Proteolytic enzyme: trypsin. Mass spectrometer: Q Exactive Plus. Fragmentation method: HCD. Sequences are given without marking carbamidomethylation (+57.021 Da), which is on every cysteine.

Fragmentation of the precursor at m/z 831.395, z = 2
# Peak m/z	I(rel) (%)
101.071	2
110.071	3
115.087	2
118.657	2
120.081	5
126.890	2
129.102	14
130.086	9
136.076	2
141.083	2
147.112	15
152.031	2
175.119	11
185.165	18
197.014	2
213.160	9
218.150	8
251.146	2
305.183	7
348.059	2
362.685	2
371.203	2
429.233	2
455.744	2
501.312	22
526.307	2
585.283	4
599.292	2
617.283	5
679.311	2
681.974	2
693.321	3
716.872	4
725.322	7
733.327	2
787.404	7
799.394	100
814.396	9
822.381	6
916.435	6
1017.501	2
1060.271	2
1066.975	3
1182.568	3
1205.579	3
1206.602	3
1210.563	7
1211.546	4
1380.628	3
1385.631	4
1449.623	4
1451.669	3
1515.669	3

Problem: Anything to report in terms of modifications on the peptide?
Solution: The answer is yes: oxidation on M11.

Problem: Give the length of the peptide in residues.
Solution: It contains 14 residues.

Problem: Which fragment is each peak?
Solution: 147.11 (y1 +K); 218.15 (y2 +A); 305.18 (y3 +S); 599.29 (y5 +FM(ox)); 1017.50 (y8 +RDF); 617.28 (y10^2 +TD); 1449.62 (y12 +TD); 725.32 (y12^2); 213.16 (b2 +IV); 429.23 (b4 +TD); 916.44 (b8); 1210.56 (b10 +FF); 679.31 (b11^2 +M(ox)); 1515.67 (b13 +SA); 129.10 (y1-H2O); 130.09 (y1-NH3); 585.28 (y10-CH4SO^2); 1385.63 (y12-CH4SO); 693.32 (y12-CH4SO^2); 185.17 (a2); 799.39 (prec-CH4SO^2); 822.38 (prec-H2O^2); 120.08 (immonium F)

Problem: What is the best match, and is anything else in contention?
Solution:
1. IVTDTDRDFFM(ox)SAK [near certain]